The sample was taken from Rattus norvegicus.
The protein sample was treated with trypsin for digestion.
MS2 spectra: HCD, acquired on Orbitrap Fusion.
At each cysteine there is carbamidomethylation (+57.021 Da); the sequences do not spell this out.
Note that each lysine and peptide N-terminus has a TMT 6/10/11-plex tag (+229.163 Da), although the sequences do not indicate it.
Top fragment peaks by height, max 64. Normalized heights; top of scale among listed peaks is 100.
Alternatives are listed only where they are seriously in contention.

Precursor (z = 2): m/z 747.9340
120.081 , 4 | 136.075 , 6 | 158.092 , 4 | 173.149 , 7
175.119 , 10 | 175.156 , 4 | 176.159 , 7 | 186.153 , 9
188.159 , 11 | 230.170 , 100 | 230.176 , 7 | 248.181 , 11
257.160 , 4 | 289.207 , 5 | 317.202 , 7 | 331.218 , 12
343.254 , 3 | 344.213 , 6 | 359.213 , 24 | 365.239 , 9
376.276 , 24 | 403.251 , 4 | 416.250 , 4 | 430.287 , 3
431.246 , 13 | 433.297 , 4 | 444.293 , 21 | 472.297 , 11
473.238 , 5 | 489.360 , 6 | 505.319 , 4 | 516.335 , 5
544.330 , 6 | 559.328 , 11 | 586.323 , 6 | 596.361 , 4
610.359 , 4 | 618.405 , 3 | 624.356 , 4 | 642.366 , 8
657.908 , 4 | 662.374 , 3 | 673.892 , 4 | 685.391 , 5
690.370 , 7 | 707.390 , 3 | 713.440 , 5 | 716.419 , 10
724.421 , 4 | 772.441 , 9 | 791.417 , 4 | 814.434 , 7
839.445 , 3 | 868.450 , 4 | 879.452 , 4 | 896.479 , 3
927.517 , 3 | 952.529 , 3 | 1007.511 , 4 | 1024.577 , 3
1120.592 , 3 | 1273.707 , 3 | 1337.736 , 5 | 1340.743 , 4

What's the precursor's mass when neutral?
Using (m/z − 1.00728) × 2, the mass is 1493.853 Da.

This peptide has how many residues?
9 residues.

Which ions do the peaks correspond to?
376.276  y1
489.360  y2
403.251  y5 2+
359.213  b1
472.297  b2
559.328  b3
690.370  b4
791.417  b5
344.213  y4-NH3 2+
331.218  a1
662.374  a4
230.170  intact tag

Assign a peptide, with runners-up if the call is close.
#1 ELSMTSQLK | 99%

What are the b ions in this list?
b1, b2, b3, b4 and b5.